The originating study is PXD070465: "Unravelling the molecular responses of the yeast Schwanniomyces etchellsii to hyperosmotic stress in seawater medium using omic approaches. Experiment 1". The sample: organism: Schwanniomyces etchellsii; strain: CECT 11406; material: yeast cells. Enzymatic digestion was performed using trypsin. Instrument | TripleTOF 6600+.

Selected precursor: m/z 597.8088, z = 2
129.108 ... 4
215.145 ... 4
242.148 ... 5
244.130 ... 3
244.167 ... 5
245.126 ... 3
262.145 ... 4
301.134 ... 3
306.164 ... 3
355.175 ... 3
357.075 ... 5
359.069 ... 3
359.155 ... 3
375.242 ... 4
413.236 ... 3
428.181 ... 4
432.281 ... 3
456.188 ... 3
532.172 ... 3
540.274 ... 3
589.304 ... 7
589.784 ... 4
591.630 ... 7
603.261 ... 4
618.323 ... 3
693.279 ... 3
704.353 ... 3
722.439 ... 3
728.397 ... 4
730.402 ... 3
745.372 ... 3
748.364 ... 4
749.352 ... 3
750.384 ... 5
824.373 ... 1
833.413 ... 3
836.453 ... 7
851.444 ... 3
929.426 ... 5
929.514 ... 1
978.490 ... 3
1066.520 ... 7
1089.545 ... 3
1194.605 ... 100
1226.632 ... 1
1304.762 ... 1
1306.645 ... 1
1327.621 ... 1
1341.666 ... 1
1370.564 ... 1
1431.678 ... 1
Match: KDDNFTLVSR - 90%
Modified residues: none
Theoretical neutral mass: 1193.6041 Da
Mass error: -0.8 ppm
Bond coverage: 3 of 9
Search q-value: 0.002
Explained peaks: b2 at 244.130, y2-NH3 at 245.126, b3 at 359.155, p-NH3 2+ at 589.304, y7 at 836.453, y9 at 1066.520, p at 1194.605